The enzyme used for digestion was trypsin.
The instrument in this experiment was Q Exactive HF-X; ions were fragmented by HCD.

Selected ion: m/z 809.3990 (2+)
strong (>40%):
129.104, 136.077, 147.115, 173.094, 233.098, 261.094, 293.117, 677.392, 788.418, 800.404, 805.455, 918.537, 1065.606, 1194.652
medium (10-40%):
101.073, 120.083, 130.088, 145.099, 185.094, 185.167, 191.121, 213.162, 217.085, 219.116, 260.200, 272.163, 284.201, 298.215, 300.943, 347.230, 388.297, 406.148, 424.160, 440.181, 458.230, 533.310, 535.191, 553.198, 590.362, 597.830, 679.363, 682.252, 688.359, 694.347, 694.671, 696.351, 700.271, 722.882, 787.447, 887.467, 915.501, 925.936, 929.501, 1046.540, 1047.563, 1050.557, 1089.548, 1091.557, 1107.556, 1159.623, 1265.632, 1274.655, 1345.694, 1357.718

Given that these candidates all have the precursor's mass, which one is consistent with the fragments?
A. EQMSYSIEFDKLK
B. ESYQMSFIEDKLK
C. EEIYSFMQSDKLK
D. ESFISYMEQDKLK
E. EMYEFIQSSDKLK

(E)
The matched b and y ions number 3 for A, 4 for B, 4 for C, 4 for D and 17 for E.

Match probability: 90%
Peak assignments:
imm Q	101.07
imm F	120.08
y1-H2O	129.10
y1-NH3	130.09
imm Y	136.08
y1	147.12
a2	233.10
y2	260.20
b2	261.09
internal YE	293.12
y3	388.30
b3-H2O	406.15
b3	424.16
y9²⁺	533.31
b4-H2O	535.19
b4	553.20
y5	590.36
y10²⁺	597.83
y6	677.39
y11²⁺	679.36
b5	700.27
y7-H2O	787.45
y7-NH3	788.42
parent-H2O²⁺	800.40
y7	805.46
y8	918.54
y9	1065.61
y10	1194.65
y11	1357.72